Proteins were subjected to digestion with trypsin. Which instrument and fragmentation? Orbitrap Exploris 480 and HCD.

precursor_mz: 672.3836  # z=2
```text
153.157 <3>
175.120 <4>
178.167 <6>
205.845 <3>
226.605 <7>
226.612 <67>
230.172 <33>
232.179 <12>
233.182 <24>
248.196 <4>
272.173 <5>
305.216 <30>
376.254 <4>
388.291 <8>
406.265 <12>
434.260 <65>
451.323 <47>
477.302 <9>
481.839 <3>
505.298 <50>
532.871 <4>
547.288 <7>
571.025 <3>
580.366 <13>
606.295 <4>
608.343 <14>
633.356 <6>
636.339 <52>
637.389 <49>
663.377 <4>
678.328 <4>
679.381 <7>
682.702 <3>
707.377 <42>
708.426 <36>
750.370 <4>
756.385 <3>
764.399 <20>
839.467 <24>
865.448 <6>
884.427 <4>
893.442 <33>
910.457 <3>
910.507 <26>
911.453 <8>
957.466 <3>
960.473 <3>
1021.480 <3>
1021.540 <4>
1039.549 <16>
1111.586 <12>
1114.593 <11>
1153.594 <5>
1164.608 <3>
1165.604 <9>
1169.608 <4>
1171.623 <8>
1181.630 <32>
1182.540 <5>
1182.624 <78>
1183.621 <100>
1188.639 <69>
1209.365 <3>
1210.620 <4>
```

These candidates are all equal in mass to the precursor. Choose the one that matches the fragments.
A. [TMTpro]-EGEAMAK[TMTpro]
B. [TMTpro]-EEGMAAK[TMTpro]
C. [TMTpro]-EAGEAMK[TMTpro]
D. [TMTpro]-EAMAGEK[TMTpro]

Option D. Counting the matched b and y ions gives 4 for A, 4 for B, 6 for C and 12 for D.

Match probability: 99%
Assignments:
b(1): 434.260
b(3): 636.339
b(2): 505.298
y(3): 637.389
y(1): 451.323
b(4): 707.377
y(4): 708.426
b(6): 893.442
whole tag: 305.216
y(6): 910.507
y(5): 839.467
b(5): 764.399
a(3): 608.343
y(2): 580.366
a(1): 406.265
a(2): 477.302
a(4): 679.381
a(6): 865.448
precursor-H2O++: 663.377